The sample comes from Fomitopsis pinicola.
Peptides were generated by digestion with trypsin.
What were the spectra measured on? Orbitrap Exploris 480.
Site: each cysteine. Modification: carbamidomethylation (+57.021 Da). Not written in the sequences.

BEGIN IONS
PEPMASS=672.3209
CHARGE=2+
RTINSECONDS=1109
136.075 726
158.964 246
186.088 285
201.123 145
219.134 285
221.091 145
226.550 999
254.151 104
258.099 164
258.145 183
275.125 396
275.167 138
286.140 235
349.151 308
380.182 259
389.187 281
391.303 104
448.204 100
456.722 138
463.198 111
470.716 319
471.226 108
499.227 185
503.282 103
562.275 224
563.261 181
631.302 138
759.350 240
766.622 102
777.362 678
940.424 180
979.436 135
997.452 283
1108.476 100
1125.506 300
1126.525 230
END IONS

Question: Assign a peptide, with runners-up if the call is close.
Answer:
* HHSTVSQYGQLS: 99%

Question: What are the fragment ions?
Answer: 136.075 immonium Y; 186.088 internal GQ; 201.123 y2-H2O; 219.134 y2; 221.091 internal YG; 275.125 b2; 349.151 internal QYG; 380.182 b7-H2O 2+; 389.187 b7 2+; 463.198 b4; 470.716 b8 2+; 499.227 b9 2+; 562.275 b5; 563.261 b10 2+; 631.302 b6-H2O; 759.350 b7-H2O; 777.362 b7; 940.424 b8; 979.436 b9-H2O; 997.452 b9; 1108.476 b10-NH3; 1125.506 b10

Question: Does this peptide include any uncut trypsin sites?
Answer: No, none.

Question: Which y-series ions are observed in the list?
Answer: y2.

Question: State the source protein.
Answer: Acetohydroxy-acid reductoisomerase (FOMPIDRAFT_1028183, S8G0C6, Fomitopsis schrenkii), residues 256 to 267.